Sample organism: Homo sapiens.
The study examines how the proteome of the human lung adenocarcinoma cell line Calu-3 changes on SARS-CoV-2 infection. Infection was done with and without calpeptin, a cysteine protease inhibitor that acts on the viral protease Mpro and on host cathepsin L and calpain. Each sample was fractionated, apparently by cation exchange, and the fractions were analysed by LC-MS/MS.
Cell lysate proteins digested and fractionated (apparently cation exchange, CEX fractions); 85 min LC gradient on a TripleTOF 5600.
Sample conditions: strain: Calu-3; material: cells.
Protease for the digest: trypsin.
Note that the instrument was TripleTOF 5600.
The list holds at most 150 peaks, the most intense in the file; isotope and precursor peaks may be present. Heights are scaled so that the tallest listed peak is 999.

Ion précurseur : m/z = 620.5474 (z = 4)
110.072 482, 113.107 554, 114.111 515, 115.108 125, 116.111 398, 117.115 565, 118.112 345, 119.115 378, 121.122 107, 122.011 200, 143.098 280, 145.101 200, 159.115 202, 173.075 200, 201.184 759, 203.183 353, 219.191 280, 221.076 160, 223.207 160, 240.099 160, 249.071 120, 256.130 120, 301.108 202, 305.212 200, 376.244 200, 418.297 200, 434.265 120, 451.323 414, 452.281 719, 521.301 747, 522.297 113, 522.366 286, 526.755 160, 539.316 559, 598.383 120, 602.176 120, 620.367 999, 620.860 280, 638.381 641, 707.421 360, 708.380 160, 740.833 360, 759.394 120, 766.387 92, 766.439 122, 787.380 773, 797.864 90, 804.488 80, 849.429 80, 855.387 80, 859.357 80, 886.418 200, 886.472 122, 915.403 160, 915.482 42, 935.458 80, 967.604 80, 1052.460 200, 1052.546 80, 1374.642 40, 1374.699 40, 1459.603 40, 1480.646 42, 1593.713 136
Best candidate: [iTRAQ8plex]-FSVC[Methylthio]VLGDQQHC[Methylthio]DEAK[iTRAQ8plex]
Chance of being right: 99%
Formula: C90[13C]14H167N27[15N]2O32S4
Monoisotopic mass: 2478.1625 Da
Share of listed intensity explained: 55%
Residues whose order the peaks leave open: G7-Q10, H11-C12, D13-E14
Peak annotations: 451.323 is y1 | 522.366 is y2 | 766.439 is y4 | 1052.460 is y6 | 526.755 is y6²⁺ | 1480.646 is y10 | 740.833 is y10²⁺ | 1593.713 is y11 | 452.281 is b1 | 539.316 is b2 | 638.381 is b3 | 787.380 is b4 | 521.301 is b2-H2O | 249.071 is internal VC[Methylthio] | 110.072 is imm(H) | 305.212 is cleaved tag | 113.107 is tag reporter | 114.111 is tag reporter | 115.108 is tag reporter | 116.111 is tag reporter | 117.115 is tag reporter | 118.112 is tag reporter | 119.115 is tag reporter | 121.122 is tag reporter